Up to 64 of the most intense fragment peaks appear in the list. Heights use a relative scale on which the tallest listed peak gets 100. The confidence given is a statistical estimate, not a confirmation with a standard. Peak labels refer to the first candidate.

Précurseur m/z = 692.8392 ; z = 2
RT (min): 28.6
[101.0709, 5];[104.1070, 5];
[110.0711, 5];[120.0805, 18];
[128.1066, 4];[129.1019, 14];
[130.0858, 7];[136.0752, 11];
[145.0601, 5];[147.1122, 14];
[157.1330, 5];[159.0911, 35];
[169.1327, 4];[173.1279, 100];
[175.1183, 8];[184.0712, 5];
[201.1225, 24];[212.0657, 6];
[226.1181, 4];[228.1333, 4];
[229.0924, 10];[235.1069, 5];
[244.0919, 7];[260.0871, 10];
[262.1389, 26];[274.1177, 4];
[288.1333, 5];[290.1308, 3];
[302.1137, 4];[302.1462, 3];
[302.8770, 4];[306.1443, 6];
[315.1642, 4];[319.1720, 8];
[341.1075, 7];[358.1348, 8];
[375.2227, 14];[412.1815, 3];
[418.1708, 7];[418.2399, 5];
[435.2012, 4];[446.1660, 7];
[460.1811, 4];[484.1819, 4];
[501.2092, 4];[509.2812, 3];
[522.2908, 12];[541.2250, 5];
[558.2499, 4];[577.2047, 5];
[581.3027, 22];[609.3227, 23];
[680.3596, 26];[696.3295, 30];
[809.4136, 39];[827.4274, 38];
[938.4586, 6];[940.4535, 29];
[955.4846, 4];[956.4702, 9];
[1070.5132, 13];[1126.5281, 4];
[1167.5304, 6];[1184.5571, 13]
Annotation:
  173.1279 a2
  809.4136 y7-H2O
  827.4274 y7
  262.1389 y2
  680.3596 y6
  201.1225 b2
  609.3227 y5
  120.0805 immonium F
  375.2227 y3
  129.1019 y1-H2O
  147.1122 y1
  1184.5571 y10
  1070.5132 y9
  522.2908 y4
  229.0924 int. NN
  956.4702 y8
  358.1348 int. NNQ(deam)
  244.0919 int. NQ(deam)
  130.0858 y1-NH3
  1167.5304 y10-NH3
  306.1443 int. FAS
  938.4586 y8-H2O
  288.1333 int. FAS-H2O
  235.1069 int. SF
  541.2250 b5-NH3
  228.1333 int. LN
  558.2499 b5
  315.1642 b3
  412.1815 b4-NH3
Top hit: SLNNQ(deam)FASFIDK
How sure: favoured, 80%
Next best: SLNN(deam)QFASFIDK [outside chance, 15%]
Precursor neutral mass: 1383.664 Da

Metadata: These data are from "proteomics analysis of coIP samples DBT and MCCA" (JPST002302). This sample is of Mus musculus origin. Heart lysates in RIPA buffer immunoprecipitated with anti-DBT, anti-MCCA or IgG on protein G beads; tryptic peptides analysed label-free by nanoLC C18 on Q Exactive HF, positive ESI, data-dependent acquisition. Experimental condition: genotype: wild type; treatment: anti-MCCA antibody pull-down. For digestion, trypsin was used. Frag. method: HCD.